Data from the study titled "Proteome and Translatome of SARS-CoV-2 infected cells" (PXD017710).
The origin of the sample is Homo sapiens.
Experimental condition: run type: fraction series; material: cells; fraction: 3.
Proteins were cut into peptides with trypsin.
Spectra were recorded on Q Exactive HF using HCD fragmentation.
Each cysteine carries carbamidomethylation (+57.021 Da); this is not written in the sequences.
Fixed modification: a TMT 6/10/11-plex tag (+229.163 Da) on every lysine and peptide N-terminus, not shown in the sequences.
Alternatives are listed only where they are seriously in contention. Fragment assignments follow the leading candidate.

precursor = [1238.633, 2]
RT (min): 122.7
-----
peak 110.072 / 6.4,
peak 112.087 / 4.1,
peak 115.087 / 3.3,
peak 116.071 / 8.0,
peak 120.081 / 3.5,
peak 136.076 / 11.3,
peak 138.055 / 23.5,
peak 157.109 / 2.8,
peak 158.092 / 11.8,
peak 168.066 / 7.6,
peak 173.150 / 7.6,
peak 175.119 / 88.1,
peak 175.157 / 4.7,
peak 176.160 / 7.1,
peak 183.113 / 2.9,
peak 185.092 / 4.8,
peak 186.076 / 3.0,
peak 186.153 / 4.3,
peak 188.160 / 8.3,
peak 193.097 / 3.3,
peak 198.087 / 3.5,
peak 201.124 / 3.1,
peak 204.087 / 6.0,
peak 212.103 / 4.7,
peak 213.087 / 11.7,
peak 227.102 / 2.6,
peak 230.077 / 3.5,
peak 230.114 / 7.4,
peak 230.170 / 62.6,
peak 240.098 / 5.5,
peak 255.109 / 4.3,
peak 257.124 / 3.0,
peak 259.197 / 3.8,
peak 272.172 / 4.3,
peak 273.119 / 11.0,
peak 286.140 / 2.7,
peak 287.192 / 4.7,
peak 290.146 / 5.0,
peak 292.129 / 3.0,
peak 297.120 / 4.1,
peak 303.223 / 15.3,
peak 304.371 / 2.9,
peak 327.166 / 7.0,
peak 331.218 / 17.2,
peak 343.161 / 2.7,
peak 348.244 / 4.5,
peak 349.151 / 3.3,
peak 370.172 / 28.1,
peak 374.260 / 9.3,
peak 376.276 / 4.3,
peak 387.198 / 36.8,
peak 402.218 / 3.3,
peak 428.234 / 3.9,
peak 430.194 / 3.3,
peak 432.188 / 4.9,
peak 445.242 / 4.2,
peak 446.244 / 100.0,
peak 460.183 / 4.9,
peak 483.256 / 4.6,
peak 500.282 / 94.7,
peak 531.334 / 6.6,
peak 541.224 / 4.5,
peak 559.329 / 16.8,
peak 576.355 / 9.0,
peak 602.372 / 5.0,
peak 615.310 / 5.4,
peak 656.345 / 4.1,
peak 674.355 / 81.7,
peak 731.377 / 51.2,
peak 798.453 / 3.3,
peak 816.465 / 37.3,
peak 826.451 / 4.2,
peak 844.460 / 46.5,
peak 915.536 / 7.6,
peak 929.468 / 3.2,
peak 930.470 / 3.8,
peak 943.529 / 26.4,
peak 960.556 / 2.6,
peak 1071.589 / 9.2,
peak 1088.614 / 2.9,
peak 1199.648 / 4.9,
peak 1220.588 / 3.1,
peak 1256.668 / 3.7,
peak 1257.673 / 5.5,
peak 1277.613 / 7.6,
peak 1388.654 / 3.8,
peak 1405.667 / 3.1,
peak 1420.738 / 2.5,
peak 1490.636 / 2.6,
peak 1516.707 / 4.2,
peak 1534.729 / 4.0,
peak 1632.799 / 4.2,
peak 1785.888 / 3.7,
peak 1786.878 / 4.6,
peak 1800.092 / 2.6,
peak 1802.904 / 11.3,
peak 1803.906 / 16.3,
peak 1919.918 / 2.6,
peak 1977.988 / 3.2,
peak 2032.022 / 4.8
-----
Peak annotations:
| m/z | ion |
|---|---|
| 175.119 | y1 +R |
| 290.146 | y2 +D |
| 387.198 | y3 +P |
| 500.282 | y4 +I |
| 615.310 | y5 +D |
| 929.468 | y8 +SLN |
| 1220.588 | y10 +YQ |
| 1277.613 | y11 +G |
| 1405.667 | y12 +Q |
| 1632.799 | y14 +VQ |
| 1802.904 | y16 +GL |
| 331.218 | b1 +T |
| 446.244 | b2 +D |
| 559.329 | b3 +L |
| 674.355 | b4 +D |
| 731.377 | b5 +G |
| 844.460 | b6 +L |
| 943.529 | b7 +V |
| 1071.589 | b8 +Q |
| 1199.648 | b9 +Q |
| 1256.668 | b10 +G |
| 157.109 | y1-H2O |
| 158.092 | y1-NH3 |
| 273.119 | y2-NH3 |
| 370.172 | y3-NH3 |
| 483.256 | y4-NH3 |
| 1388.654 | y12-NH3 |
| 1516.707 | y13-NH3 |
| 1785.888 | y16-NH3 |
| 428.234 | b2-H2O |
| 656.345 | b4-H2O |
| 826.451 | b6-H2O |
| 303.223 | a1 |
| 531.334 | a3 |
| 816.465 | a6 |
| 915.536 | a7 |
| 183.113 | int. SL-H2O |
| 185.092 | int. PD-CO |
| 201.124 | int. SL |
| 213.087 | int. PD |
| 230.077 | int. ND |
| 257.124 | int. QQ |
| 286.140 | int. LDG |
| 292.129 | int. YQ |
| 343.161 | int. LND |
| 349.151 | int. QGY |
| 430.194 | int. SLND |
| 112.087 | imm R-NH3 |
| 136.076 | imm Y |
| 230.170 | tag ion |
| 930.470 | y8 13C |
| 1257.673 | b10 13C |
| 1786.878 | y16-NH3 13C |
| 1803.906 | y16 13C |
Possible peptides: {"TDLDGLVQQGYQSLNDIPDR": "99%"}
Calculated monoisotopic mass: 2475.2444 Da | Intensity explained: 80% | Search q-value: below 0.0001 | Protein match: Prominin-1 (PROM1, O43490) | Protein positions: 351-370 | Precursor neutral mass: 2475.251 Da